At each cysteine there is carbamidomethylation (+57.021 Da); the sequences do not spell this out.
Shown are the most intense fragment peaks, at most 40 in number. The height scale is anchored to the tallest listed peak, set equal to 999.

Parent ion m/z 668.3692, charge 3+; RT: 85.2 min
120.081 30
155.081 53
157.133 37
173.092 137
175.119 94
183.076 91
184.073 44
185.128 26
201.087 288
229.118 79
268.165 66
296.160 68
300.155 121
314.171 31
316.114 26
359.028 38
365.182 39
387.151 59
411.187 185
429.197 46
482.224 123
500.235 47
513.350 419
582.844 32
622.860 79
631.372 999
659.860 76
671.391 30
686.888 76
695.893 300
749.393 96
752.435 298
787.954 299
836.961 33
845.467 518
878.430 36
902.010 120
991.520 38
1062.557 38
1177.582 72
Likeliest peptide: EAIDAIEPPVRPSDKPLR [99%]
Mass error: +0.5 ppm
Observed mass: 2002.086 Da
Peptide ends: one end was not made by the enzyme
Residues the ladder does not order: E1-A2, P9-D14, K15-L17
Peak identities:
y(1): 175.119
y(4): 513.350
y(10)^2+: 582.844
y(11)^2+: 631.372
y(12)^2+: 695.893
y(13)^2+: 752.435
y(14)^2+: 787.954
y(15)^2+: 845.467
y(16)^2+: 902.010
b(2): 201.087
b(3): 314.171
b(4): 429.197
b(5): 500.235
y(11)-NH3^2+: 622.860
y(12)-H2O^2+: 686.888
y(15)-NH3^2+: 836.961
b(2)-H2O: 183.076
b(3)-H2O: 296.160
b(4)-H2O: 411.187
b(5)-H2O: 482.224
a(2): 173.092
internal AI-CO: 157.133
internal AI: 185.128
internal ID: 229.118
internal AID: 300.155

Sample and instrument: Derived from Phaffia rhodozyma. Sample conditions: strain: CBS 6938; genotype: wild type; material: cells; time: 12 h culture; extract: K-ε-GG ubiquitin remnant peptide enrichment. The proteins were cleaved with trypsin. Acquired on Q Exactive HF-X with HCD.